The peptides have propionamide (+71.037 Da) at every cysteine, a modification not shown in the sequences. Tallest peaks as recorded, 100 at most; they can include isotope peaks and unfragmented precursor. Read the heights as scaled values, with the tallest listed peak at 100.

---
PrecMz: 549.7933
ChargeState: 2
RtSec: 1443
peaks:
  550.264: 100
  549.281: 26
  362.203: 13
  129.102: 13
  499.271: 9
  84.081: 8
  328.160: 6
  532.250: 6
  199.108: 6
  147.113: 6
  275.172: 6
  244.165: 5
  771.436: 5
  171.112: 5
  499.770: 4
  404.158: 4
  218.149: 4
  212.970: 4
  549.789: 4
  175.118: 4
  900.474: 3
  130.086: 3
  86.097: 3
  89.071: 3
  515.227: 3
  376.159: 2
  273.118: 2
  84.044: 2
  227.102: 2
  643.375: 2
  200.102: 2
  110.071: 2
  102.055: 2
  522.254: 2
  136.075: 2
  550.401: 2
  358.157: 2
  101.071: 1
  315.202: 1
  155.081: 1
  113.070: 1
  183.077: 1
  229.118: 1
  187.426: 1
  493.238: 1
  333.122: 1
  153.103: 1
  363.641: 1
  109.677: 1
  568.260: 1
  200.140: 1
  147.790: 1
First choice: TPEGSKSPAPK [favoured] / TPEGAGTLGAPK [outside chance]
More than one sequence is compatible with the scan.
Ion assignments (best match): 147.11: y1; 244.17: y2; 315.20: y3; 771.44: y8; 900.47: y9; 499.27: y10²⁺; 199.11: b2; 129.10: y1-H2O; 130.09: y1-NH3; 171.11: a2; 84.04: E-H2O immonium; 84.08: K-NH3 immonium; 102.06: E immonium; 499.77: y10²⁺ M+1

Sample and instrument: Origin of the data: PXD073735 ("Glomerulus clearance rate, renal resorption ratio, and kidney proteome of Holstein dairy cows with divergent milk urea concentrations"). The sample was obtained from Bos taurus. Proteolysis was carried out with trypsin. The spectra were recorded on Q Exactive HF.